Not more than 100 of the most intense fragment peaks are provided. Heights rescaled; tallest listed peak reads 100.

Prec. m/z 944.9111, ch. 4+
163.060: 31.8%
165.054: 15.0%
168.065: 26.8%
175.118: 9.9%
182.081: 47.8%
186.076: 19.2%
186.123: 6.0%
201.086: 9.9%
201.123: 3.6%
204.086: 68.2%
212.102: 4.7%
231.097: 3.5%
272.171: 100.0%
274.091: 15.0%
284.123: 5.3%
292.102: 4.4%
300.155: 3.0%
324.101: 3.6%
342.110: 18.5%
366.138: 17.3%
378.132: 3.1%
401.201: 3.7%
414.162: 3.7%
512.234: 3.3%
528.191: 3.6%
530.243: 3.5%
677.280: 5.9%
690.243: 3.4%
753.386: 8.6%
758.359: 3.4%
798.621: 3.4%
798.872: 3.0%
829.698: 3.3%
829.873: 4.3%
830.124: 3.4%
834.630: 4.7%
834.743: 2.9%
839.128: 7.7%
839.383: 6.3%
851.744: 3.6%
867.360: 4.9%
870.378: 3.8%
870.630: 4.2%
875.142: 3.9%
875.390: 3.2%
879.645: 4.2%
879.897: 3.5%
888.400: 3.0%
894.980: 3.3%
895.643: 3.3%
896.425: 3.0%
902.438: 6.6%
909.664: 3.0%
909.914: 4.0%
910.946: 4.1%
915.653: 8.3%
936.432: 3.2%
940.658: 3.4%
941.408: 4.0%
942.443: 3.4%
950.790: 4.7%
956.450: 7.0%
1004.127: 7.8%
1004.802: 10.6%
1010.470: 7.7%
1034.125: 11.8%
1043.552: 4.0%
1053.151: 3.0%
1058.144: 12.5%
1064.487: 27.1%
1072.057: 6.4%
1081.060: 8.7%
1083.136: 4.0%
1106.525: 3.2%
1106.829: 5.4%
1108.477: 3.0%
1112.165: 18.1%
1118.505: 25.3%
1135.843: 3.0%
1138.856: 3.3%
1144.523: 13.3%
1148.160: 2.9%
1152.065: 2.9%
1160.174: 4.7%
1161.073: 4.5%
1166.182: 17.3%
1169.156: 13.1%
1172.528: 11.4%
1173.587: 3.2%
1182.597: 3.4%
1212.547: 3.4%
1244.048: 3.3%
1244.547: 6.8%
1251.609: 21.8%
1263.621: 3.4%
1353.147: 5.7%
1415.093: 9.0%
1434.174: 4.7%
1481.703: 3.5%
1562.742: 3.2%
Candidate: AEVTEM[Oxidation]PNSDSLPEDAEVHC[Carbamidomethyl]DSAAVSHEPTPADPR, probability 90%
Formula: C154H238N44O63S2 | Monoisotopic mass: 3775.6214 Da | Precursor error: -1.6 ppm | Backbone bonds with an ion: 10 of 34 | Residues whose order the peaks leave open: A1-E2, P7-L12, P13-V25, S26-E28, P29-D33
Peak identities: y2 (272.171); y20-18^2 (1064.487); b33^3 (1169.156); y29^3 (1034.125); y1 (175.118); b2 (201.086); y7 (753.386); y23^2 iso1 (1244.547); b6 (677.280); int PAD (284.123); y30^3 (1083.136); b4 (401.201); int PNSD (414.162); b5 (530.243); prec-17^4 (940.658); b5-18 (512.234); y23^3 (829.698); y23^2 (1244.048); y10 (1106.525); int TEM[Oxidation] (378.132); b3 (300.155)

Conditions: Enzyme used for proteolysis: trypsin. Fragmentation used: HCD.